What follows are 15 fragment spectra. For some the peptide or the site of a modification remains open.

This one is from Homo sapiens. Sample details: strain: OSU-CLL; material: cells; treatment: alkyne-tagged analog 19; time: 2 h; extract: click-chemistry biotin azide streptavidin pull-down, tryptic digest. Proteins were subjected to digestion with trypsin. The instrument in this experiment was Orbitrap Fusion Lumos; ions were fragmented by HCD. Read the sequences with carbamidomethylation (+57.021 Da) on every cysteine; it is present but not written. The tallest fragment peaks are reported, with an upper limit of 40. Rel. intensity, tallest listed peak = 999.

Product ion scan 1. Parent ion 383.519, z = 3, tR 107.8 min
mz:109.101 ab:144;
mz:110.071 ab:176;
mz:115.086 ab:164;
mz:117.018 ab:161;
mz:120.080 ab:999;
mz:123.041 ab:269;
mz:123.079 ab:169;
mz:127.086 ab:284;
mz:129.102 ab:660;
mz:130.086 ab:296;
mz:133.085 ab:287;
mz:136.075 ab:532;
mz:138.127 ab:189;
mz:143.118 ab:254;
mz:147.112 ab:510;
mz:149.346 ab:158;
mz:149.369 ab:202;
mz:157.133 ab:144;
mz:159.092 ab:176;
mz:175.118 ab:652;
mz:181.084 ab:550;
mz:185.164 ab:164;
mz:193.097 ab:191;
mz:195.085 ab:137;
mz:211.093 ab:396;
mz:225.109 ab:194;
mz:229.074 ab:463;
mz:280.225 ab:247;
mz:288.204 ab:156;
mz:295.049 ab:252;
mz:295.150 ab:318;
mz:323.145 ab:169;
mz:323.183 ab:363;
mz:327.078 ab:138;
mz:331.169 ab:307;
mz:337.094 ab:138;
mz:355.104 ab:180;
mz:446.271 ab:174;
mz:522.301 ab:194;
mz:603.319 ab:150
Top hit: no peptide assigned

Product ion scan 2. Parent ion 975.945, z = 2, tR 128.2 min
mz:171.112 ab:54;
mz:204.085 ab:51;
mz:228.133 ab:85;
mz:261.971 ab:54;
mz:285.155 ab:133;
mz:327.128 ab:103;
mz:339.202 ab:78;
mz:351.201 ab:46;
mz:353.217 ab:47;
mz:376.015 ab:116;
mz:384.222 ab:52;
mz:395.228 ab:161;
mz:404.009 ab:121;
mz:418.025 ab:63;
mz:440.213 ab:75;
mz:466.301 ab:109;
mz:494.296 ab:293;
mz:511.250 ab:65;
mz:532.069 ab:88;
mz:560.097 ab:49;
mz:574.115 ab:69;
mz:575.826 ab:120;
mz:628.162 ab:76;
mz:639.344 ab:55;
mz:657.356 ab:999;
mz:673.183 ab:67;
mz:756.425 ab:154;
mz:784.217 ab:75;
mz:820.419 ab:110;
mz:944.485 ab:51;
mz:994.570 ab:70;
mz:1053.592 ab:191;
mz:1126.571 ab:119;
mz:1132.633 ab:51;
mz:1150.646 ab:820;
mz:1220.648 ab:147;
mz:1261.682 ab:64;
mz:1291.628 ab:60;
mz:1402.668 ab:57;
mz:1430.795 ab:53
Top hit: not identified

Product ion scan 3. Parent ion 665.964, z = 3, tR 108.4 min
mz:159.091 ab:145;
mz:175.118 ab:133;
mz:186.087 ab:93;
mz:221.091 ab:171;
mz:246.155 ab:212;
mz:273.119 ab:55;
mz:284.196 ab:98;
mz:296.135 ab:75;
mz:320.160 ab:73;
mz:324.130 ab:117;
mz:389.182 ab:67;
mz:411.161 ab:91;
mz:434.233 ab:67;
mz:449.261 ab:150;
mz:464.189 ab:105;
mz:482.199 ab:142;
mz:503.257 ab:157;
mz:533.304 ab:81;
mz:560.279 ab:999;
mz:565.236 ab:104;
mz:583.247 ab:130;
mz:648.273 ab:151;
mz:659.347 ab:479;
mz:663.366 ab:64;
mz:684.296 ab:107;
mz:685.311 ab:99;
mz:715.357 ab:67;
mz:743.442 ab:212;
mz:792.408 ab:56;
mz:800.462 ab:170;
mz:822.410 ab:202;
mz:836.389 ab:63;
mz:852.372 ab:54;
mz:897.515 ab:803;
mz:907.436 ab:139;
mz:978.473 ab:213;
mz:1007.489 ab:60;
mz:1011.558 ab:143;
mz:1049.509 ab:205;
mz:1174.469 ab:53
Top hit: no peptide assigned

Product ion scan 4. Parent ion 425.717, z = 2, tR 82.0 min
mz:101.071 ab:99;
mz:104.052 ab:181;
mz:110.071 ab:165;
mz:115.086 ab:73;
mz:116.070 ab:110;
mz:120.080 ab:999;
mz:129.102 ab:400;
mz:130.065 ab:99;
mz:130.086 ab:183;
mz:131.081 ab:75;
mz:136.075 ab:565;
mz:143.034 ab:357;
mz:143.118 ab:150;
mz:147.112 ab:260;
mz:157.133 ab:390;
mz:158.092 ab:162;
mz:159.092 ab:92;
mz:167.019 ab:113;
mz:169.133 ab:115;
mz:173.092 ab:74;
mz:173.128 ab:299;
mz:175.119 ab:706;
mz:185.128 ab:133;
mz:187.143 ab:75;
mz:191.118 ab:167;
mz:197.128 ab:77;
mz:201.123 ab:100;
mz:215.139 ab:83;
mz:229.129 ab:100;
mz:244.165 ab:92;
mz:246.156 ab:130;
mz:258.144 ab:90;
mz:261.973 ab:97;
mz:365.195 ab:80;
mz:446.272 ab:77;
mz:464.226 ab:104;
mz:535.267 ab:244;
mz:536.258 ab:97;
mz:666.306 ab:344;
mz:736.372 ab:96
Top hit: ALMASMAR, fairly confident
Modifications: none
Monoisotopic mass: 849.4201 Da
Intensity explained: 32%
Cleavages seen: 5 of 7
Order not shown by the fragments: A1-L2, S5-M6
Peak labels: 175.119 = y1 | 246.156 = y2 | 464.226 = y4 | 535.267 = y5 | 666.306 = y6 | 185.128 = b2 | 158.092 = y1-NH3 | 229.129 = y2-NH3 | 157.133 = a2 | 104.052 = M immonium

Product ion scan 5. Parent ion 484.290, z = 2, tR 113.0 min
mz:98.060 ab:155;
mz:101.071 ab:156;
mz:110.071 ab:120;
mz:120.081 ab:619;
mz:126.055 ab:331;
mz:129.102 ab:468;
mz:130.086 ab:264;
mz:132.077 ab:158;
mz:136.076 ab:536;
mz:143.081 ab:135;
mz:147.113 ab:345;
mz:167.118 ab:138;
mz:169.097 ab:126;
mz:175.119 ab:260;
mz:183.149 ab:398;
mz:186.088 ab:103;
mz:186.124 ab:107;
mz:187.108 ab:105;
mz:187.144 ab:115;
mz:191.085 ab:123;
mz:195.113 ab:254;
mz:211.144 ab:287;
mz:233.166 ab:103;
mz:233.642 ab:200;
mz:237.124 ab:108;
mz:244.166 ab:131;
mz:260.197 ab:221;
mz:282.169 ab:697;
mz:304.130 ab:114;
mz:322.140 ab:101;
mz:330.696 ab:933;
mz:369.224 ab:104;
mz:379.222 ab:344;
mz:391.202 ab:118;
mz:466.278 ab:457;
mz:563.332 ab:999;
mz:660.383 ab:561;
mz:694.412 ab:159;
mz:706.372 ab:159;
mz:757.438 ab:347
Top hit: unidentified

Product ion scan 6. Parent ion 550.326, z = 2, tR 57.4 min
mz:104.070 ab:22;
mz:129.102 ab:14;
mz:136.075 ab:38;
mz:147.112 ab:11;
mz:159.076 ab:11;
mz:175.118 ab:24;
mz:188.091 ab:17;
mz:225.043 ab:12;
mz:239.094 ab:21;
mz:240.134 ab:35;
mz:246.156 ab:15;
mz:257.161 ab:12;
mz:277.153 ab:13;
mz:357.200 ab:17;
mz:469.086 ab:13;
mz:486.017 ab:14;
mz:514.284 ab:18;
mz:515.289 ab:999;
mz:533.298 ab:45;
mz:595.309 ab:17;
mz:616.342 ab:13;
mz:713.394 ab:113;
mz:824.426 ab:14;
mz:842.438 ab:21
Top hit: not identified

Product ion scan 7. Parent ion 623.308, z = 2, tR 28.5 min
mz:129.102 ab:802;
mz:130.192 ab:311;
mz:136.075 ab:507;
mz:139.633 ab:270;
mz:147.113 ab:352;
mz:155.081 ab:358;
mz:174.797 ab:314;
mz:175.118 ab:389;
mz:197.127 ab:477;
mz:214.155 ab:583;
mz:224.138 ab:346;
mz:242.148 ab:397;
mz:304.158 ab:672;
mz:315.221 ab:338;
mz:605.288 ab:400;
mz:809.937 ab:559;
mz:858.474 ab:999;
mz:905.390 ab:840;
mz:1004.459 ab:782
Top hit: QLVNGEVSDER, fairly confident
Modifications: none
Monoisotopic mass: 1244.5997 Da
Intensity explained: 45%
Cleavages seen: 5 of 10
Order not shown by the fragments: Q1-L2, N4-E6, V7-D9
Peak labels: 175.118 = y1 | 304.158 = y2 | 605.288 = y5 | 905.390 = y8 | 1004.459 = y9 | 242.148 = b2 | 224.138 = b2-H2O | 214.155 = a2

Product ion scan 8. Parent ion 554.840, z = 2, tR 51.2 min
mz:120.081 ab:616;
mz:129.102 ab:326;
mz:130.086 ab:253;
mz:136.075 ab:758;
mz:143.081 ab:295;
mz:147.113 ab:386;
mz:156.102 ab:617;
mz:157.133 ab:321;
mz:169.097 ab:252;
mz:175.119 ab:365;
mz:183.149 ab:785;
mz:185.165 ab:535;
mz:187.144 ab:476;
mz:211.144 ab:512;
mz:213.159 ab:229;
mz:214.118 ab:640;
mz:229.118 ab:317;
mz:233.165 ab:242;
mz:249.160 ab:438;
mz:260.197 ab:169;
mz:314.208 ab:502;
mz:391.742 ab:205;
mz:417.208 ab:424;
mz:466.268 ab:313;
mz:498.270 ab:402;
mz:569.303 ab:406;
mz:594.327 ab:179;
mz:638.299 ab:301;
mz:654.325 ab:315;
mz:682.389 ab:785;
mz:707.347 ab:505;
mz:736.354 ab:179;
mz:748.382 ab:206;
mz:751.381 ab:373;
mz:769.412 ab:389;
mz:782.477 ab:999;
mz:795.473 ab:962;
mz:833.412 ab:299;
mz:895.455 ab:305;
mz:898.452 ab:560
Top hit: AAAIPPIQVTK, leaning
Peak labels: 147.113 = y1 | 782.477 = y7 | 391.742 = y7²⁺ | 143.081 = b2 | 214.118 = b3 | 129.102 = y1-H2O | 130.086 = y1-NH3

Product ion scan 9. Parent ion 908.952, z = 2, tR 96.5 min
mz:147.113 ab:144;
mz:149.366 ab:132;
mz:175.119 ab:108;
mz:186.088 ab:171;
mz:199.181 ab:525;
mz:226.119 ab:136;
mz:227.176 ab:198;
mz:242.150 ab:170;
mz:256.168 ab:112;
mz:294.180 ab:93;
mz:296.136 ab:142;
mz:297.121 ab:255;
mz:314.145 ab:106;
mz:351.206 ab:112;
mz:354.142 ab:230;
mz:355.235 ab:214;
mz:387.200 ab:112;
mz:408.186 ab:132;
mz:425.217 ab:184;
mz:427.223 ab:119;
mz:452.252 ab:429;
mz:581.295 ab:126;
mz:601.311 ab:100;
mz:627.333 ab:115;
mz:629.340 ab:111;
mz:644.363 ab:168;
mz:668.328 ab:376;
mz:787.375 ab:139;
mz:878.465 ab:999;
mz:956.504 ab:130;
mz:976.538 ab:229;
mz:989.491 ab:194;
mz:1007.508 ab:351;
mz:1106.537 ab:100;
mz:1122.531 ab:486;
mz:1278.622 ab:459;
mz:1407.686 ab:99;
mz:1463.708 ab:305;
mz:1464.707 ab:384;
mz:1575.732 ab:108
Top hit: unknown

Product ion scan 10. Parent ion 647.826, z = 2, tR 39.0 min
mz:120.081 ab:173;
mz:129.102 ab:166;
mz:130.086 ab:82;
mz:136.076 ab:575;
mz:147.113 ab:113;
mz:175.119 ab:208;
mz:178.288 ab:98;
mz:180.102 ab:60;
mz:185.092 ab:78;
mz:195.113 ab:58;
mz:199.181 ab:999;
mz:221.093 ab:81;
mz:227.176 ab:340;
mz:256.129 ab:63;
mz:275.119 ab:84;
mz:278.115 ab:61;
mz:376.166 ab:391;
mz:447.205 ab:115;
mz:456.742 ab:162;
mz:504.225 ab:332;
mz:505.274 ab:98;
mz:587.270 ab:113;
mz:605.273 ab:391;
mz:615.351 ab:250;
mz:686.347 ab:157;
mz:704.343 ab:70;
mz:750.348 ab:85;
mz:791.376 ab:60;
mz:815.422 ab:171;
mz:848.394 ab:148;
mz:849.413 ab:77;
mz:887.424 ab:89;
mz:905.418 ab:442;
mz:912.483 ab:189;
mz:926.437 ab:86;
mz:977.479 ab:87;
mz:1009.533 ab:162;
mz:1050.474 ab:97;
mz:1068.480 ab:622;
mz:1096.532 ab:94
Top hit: no reliable match

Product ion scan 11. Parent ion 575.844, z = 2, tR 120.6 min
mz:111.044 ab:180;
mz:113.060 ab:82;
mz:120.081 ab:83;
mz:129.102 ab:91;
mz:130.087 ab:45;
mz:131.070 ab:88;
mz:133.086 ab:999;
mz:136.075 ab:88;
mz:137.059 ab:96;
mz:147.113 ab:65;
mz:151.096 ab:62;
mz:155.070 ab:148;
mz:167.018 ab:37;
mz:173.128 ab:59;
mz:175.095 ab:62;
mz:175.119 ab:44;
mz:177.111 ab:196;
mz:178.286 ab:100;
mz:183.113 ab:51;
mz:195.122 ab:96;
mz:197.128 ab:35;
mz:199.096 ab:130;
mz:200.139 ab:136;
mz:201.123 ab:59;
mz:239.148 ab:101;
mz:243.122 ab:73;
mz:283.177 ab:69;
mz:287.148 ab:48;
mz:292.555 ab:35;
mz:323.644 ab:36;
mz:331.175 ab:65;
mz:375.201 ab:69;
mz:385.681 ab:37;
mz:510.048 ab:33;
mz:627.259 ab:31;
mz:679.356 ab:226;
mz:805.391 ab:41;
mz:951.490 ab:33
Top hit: no peptide assigned

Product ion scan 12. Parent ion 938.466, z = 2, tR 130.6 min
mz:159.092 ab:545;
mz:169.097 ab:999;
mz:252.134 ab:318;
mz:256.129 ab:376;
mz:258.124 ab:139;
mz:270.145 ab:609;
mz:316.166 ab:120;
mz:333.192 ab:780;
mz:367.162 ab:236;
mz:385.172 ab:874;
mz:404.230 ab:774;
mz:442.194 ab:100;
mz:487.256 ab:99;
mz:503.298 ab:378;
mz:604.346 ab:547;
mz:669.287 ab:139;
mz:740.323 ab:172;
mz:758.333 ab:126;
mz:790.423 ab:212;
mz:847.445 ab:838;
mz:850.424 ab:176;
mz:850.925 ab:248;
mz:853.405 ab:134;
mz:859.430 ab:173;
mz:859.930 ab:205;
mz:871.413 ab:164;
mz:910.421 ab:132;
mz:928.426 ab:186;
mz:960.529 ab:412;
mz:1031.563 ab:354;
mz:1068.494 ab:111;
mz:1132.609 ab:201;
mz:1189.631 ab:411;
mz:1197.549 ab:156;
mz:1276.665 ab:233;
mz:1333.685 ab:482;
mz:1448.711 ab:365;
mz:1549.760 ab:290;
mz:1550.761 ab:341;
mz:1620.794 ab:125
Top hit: no confident match

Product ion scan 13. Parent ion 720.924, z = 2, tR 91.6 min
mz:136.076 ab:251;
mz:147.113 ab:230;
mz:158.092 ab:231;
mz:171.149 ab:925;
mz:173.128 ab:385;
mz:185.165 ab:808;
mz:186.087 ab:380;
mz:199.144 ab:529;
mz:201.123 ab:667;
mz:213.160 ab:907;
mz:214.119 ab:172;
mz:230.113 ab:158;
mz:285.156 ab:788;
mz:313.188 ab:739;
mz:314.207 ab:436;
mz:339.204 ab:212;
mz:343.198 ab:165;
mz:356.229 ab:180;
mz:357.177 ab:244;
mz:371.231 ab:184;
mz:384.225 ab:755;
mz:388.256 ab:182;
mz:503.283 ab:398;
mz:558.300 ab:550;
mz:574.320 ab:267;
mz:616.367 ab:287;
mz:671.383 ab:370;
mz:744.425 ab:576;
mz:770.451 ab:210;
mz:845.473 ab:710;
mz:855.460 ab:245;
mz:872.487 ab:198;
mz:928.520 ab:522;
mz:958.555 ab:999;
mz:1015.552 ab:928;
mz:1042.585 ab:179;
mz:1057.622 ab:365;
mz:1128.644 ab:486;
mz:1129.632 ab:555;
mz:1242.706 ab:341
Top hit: VLVSGLQGLGAEVAK, fairly confident
Modifications: none
Monoisotopic mass: 1439.8348 Da
Intensity explained: 30%
Cleavages seen: 8 of 14
Order not shown by the fragments: G5-L6, G8-L9, G10-A14
Peak labels: 147.113 = y1 | 574.320 = y6 | 744.425 = y8 | 872.487 = y9 | 1042.585 = y11 | 1129.632 = y12 | 671.383 = y14²⁺ | 213.160 = b2 | 201.123 = y2-NH3 | 855.460 = y9-NH3 | 185.165 = a2 | 357.177 = internal GAEV
Looks chimeric with: VVNAVLTQIDQIK [z=2] - 199.144 = b2 | 313.188 = b3 | 384.225 = b4 | 388.256 = y3 | 503.283 = y4 | 616.367 = y5 | 845.473 = y7 | 958.555 = y8 | 1057.622 = y9 | 1242.706 = y11

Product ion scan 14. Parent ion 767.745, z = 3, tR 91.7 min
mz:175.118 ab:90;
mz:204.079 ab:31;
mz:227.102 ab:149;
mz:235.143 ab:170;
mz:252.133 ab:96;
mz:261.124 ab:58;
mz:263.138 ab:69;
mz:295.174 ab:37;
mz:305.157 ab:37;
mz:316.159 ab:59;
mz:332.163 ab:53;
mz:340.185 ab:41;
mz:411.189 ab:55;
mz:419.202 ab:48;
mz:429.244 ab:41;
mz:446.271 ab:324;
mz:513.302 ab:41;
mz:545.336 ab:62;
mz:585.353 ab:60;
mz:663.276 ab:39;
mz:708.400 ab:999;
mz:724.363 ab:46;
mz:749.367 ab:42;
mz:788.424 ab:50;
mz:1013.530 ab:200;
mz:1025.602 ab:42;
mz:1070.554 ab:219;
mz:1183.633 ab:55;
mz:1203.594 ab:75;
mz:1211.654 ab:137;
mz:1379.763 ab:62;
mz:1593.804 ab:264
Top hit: no peptide assigned

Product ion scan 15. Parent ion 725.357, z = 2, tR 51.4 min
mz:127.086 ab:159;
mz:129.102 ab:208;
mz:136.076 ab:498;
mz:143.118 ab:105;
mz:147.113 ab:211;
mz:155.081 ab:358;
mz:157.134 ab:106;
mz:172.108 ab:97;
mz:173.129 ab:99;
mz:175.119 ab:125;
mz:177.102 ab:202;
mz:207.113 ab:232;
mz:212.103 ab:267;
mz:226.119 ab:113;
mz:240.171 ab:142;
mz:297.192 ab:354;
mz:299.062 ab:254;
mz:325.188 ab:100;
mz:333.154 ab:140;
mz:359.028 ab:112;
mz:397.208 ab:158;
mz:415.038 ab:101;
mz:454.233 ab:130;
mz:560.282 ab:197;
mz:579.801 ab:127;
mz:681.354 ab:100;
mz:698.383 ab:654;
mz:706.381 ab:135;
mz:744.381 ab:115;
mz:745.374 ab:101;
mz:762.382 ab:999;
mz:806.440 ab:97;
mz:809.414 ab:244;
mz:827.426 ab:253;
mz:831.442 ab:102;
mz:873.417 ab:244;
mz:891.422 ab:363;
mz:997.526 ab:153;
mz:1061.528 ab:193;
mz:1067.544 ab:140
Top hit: unknown